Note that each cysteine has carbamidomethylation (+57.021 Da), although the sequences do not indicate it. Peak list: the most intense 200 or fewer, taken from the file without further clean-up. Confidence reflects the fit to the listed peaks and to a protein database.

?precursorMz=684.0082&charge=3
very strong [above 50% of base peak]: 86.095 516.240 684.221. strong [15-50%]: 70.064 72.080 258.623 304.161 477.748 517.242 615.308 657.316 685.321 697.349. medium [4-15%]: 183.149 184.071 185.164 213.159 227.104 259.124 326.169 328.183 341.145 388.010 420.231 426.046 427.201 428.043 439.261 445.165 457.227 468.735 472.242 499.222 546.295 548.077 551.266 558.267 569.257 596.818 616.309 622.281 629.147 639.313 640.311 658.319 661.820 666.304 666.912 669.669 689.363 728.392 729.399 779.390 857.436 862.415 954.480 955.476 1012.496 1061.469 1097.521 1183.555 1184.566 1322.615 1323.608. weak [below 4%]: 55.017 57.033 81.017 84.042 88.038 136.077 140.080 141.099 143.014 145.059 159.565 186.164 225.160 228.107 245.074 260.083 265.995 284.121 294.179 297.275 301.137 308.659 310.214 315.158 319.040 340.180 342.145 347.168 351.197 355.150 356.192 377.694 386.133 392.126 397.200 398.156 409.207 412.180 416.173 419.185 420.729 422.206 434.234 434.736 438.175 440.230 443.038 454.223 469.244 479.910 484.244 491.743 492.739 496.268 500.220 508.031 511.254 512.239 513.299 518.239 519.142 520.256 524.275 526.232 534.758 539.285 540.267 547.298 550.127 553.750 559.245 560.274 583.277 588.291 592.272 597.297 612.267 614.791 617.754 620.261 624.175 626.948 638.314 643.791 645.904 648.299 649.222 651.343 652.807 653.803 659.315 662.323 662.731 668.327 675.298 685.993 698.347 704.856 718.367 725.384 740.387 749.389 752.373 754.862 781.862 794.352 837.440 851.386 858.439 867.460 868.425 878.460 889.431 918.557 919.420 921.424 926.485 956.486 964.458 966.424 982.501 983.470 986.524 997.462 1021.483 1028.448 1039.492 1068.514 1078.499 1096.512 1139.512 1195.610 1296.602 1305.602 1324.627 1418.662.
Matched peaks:
304.161	y2
419.185	y3
516.240	y4
258.623	y4^2+
615.308	y5
728.392	y6
857.436	y7
954.480	y8
477.748	y8^2+
1068.514	y10
534.758	y10^2+
1183.555	y11
592.272	y11^2+
697.349	y13^2+
919.420	y18^2+
213.159	b2
328.183	b3
472.242	b5
657.316	b7
867.460	b9
1039.492	b11
1096.512	b12
1322.615	b14
499.222	y4-17
597.297	y5-18
356.192	y6-17^2+
468.735	y8-18^2+
583.277	y11-18^2+
640.311	y12-17^2+
752.373	y14-18^2+
454.223	b5-18
511.254	b6-18
639.313	b7-18
964.458	b10-18
1021.483	b11-18
1078.499	b12-18
1305.602	b14-17
1418.662	b15-17
185.164	a2
145.059	int(GS)
227.104	int(PE)
245.074	int(DE)
284.121	int(GPE)
310.214	int(IVP)
326.169	int(PID)
341.145	int(GGPE)
70.064	Imm-P
72.080	Imm-V
86.095	Imm-L/I
88.038	Imm-D
228.107	int(PE) isotope
259.124	y4^2+ isotope
342.145	int(GGPE) isotope
517.242	y4 isotope
616.309	y5 isotope
658.319	b7 isotope
729.399	y6 isotope
858.439	y7 isotope
955.476	y8 isotope
956.486	y8 2nd isotope
1184.566	y11 isotope
1323.608	b14 isotope
Best match: VLDGSGQPIDGGPEIVPDER, very high, 99%
Chemical formula: C87H140N24O33
Matched intensity: 54%
Bond coverage: 14 of 19
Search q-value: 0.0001
Source protein: A-type ATP synthase subunit B (atpB, I3R1D2)
Neutral mass: 2049.003 Da
Residues whose order the peaks leave open: V1-L2, G4-S5, G6-Q7, P8-I9, E19-R20

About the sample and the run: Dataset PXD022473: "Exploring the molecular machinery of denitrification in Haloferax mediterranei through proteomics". The sample is from Haloferax mediterranei ATCC 33500. Sample details: strain: R-4 (ATCC 33500); material: membrane fraction (detergent micelles); genotype: wild type; treatment: anaerobic with 50 mM nitrate (denitrifying); time: 6 days anaerobic incubation; medium: 20% salt water with 0.5% yeast extract; extract: Triton X-100 solubilised membrane proteins; method: reversed-phase peptide LC, positive ESI QTOF, Auto MS/MS. Digestion was done with trypsin. Fragment ions were generated by CID.